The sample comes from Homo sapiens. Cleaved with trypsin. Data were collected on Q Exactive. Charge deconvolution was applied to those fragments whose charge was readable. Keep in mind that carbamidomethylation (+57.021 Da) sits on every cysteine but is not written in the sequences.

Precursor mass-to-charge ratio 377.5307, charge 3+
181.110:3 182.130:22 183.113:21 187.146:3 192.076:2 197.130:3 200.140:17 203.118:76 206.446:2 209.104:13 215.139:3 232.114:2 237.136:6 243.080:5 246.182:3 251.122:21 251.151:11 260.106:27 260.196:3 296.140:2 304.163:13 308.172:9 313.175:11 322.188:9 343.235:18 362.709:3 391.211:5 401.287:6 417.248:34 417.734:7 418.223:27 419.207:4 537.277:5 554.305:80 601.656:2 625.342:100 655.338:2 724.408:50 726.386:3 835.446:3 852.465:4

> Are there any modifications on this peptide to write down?
No, nothing to report.

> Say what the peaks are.
y2 +ER 304.163
y3 +L 417.248
y4 +H 554.305
y5 +A 625.342
y5++ 313.175
y6 +V 724.408
y6++ 362.709
y7 +Q 852.465
y4-NH3 537.277
y7-NH3 835.446
y7-H2O++ 417.734
y7-NH3++ 418.223
a2 251.122
int(AH-CO) 181.110
int(AH) 209.104
int(MQ-CO) 232.114
int(HL) 251.151
int(MQ) 260.106
int(VAH) 308.172
int(AHL) 322.188

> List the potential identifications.
FMQVAHLER
Reliability: 99%